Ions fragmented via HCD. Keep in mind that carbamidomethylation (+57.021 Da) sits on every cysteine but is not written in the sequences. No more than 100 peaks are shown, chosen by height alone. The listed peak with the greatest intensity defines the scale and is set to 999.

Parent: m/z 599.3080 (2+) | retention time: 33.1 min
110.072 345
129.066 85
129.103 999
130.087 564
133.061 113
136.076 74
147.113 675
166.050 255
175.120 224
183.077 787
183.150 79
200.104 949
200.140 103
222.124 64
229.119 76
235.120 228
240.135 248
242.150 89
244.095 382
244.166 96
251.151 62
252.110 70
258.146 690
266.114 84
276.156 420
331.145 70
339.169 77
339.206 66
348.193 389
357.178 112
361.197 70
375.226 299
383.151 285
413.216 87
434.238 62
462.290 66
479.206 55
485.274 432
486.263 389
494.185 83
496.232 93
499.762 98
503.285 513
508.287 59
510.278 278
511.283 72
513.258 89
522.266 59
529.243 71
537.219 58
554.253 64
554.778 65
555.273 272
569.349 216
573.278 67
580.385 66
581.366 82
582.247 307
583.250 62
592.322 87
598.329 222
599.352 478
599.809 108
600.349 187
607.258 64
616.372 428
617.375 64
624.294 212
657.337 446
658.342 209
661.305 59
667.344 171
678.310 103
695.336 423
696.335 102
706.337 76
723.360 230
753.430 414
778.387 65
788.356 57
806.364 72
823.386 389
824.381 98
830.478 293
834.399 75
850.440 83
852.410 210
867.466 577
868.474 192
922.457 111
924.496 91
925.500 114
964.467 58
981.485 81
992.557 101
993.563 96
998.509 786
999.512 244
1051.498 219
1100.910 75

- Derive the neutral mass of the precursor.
  The calculation (m/z − 1.00728) × 2 returns 1196.601 Da.

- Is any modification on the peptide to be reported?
  Nope.

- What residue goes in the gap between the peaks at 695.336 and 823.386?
  The two peaks differ by 128.050; this matches glutamine (Q), residue mass 128.059.

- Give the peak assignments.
  110.072 Imm-H, 129.103 y1-H2O, 130.087 y1-NH3, 147.113 y1, 183.077 b2-NH3, 200.104 b2, 229.119 VE internal, 242.150 IQ internal, 251.151 HI internal, 252.110 NH internal, 258.146 y2-H2O, 276.156 y2, 331.145 b3, 339.169 b6-H2O 2+, 357.178 QVE internal, 375.226 y3, 383.151 MNH internal, 434.238 y7 2+, 485.274 y4-H2O, 486.263 y4-NH3, 499.762 y8 2+, 503.285 y4, 554.253 a5, 554.778 y9-H2O 2+, 555.273 y9-NH3 2+, 582.247 b5, 583.250 b5 13C, 616.372 y5, 617.375 y5 13C, 678.310 b6-NH3, 695.336 b6, 696.335 b6 13C, 753.430 y6, 806.364 b7-NH3, 823.386 b7, 850.440 y7-NH3, 867.466 y7, 868.474 y7 13C, 922.457 b8, 981.485 y8-NH3, 998.509 y8, 999.512 y8 13C, 1051.498 b9

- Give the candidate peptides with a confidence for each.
  AQMNHIQVEK
Estimated confidence: 99%
Other contenders: none in contention

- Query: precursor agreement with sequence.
  The m/z should be 599.3059 in theory, so the error is +3.6 ppm.

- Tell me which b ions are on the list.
  b2, b3, b5, b6, b7, b8 and b9.

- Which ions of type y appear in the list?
  y1, y2, y3, y4, y5, y6, y7 and y8.